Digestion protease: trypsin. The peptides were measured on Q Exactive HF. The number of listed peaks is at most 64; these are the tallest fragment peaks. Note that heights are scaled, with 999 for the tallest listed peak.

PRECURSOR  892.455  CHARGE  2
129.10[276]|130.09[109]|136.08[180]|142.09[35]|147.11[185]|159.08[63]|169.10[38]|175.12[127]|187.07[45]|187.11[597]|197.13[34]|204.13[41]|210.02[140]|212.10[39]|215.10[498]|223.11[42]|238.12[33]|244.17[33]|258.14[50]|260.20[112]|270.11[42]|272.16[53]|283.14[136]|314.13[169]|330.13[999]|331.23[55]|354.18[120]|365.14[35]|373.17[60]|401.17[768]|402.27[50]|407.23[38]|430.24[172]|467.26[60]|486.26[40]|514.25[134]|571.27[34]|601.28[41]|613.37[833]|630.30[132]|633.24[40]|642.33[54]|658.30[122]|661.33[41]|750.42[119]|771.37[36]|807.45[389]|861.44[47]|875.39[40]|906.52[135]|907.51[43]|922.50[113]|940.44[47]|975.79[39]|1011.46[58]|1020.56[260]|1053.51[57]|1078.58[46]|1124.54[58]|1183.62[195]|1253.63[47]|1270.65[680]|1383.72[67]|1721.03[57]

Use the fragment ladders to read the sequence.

The precursor, m/z 892.455 with charge state 2+, has neutral mass 1782.895 Da.

y ladder from the C-terminus, baseline water + proton = 19.018:
y1 147.11: +128.09 = K
y2 260.20: +113.09 = L/I
y3 331.23: +71.03 = A
y4 402.27: +71.04 = A
y6 613.37: +211.10 = a gap that fits N + P (order open)
y7 750.42: +137.05 = H
y8 807.45: +57.03 = G
y9 906.52: +99.07 = V
y10 1020.56: +114.04 = N
y11 1183.62: +163.06 = Y
y12 1270.65: +87.03 = S
y13 1383.72: +113.07 = L/I
From the last y ion up to MH+: 400.18 = unidentified residues

The b series goes from the N-terminus, and its starting value is a proton (1.007):
b2 215.10: +214.09 = a gap that fits D + V (order open)
b3 330.13: +115.03 = D
b4 401.17: +71.04 = A
b5 514.25: +113.08 = L/I
b6 601.28: +87.03 = S

Result: [gap 214.09]DALSYNVGH[gap 211.10]AALK, incomplete where a mass is shown. L stands for leucine or isoleucine, which have the same mass.

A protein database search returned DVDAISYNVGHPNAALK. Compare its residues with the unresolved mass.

DV weighs 214.095, for the gap of 214.09.
PN weighs 211.096, for the gap of 211.10.
Total: 1782.890 Da calculated, 1782.895 Da from the precursor.

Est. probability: 0.99
Fragment annotation:
330.13	b3
613.37	y6
401.17	b4
1270.65	y12
187.11	a2
215.10	b2
807.45	y8
129.10	y1-18
1020.56	y10
1183.62	y11
147.11	y1
136.08	imm. Y
283.14	int PNA
906.52	y9
514.25	b5
354.18	int PNAA
750.42	y7
260.20	y2
130.09	y1-17
1383.72	y13
159.08	int DA-28
373.17	a4
467.26	int PNAAL
331.23	y3
272.16	int AIS
402.27	y4
1253.63	y12-17
187.07	int DA
601.28	b6
486.26	a5
212.10	int PN
365.14	int SYN